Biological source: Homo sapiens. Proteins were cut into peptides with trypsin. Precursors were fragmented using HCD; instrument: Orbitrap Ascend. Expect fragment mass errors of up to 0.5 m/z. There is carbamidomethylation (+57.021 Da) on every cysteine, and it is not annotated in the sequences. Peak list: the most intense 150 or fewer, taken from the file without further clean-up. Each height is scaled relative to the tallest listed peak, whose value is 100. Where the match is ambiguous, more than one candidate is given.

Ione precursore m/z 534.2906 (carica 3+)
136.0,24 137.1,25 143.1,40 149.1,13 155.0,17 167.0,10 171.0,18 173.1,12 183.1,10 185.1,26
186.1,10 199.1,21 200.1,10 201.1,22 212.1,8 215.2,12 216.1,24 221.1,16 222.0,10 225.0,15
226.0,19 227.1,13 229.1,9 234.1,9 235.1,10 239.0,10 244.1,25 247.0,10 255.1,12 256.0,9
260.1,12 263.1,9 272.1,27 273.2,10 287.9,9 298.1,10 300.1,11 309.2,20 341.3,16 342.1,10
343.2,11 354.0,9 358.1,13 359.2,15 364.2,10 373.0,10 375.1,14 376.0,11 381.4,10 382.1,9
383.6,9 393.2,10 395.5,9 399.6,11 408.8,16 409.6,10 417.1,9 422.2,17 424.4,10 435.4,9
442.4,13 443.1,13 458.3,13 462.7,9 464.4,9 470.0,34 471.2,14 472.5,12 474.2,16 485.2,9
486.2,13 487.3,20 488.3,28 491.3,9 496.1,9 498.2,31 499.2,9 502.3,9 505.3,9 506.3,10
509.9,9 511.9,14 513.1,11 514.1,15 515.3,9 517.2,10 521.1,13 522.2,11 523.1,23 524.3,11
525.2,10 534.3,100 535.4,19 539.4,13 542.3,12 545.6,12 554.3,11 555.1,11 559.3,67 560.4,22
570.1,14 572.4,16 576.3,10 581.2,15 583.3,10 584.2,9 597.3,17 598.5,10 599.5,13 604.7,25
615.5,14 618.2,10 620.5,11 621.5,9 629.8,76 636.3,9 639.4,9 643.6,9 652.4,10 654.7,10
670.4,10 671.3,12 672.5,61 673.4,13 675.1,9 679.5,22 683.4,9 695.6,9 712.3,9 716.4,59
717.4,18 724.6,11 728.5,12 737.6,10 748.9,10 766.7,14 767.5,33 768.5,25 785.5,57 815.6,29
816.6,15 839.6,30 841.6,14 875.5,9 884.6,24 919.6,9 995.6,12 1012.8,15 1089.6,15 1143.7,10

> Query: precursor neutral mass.
Multiplying (m/z − 1.00728) by 3 gives a neutral mass of 1599.850 Da.

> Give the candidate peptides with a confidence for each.
#1 NEVDMQVLHLLGPK(+8) (prob. 98%)

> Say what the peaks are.
629.8 = y11++, 672.5 = y6+, 785.5 = y7+, 244.1 = b2+, 137.1 = y1-H2O+, 216.1 = a2+, 884.6 = y8+, 679.5 = y12++, 309.2 = y3+, 422.2 = y4+, 408.8 = b7++, 1012.8 = y9+, 443.1 = y8++, 458.3 = b4+, 673.4 = y6+ isotope, 343.2 = b3+, 1143.7 = y10+